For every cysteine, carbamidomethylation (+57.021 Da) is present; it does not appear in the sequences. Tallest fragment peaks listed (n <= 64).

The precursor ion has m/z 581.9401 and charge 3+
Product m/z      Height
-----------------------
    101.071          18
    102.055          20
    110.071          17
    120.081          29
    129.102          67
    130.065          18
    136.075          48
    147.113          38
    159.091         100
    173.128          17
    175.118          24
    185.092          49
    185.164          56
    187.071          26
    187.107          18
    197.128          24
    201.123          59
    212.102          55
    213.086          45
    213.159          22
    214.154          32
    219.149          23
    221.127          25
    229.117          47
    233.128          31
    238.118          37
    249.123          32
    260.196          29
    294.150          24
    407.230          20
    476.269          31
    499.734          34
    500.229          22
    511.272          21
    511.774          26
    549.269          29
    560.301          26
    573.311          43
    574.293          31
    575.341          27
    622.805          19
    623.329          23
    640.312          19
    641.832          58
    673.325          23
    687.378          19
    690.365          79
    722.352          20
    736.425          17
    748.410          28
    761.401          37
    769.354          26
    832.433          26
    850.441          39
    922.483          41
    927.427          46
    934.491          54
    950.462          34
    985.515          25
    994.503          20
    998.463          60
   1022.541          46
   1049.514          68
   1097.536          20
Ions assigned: {"y1 +R": 175.118, "y4 +HQA": 511.272, "y5 +E": 640.312, "y6 +E": 769.354, "y8 +GT": 927.427, "y9 +A": 998.463, "y9^2+": 499.734, "y10 +V": 1097.536, "y10^2+": 549.269, "y11^2+ +F": 622.805, "y12^2+ +T": 673.325, "b2 +DP": 213.086, "a2": 185.092, "Imm-Q": 101.071, "Imm-E": 102.055, "Imm-H": 110.071, "Imm-F": 120.081, "Imm-W": 159.091}
Interpretation: DPWTFVAGTEEHQAR [0.99]
Mods: none; Molecular formula: C77H110N22O25; Calculated mass: 1742.8012 Da; Explained intensity: 27%; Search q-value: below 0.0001; Precursor neutral mass: 1742.798 Da; Order taken from the database: D1-P2, G8-T9, H12-A14

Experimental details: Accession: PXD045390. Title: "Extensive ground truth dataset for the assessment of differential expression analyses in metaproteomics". The peptides result from digestion with trypsin. Spectra from Orbitrap Exploris 480, fragmentation method HCD.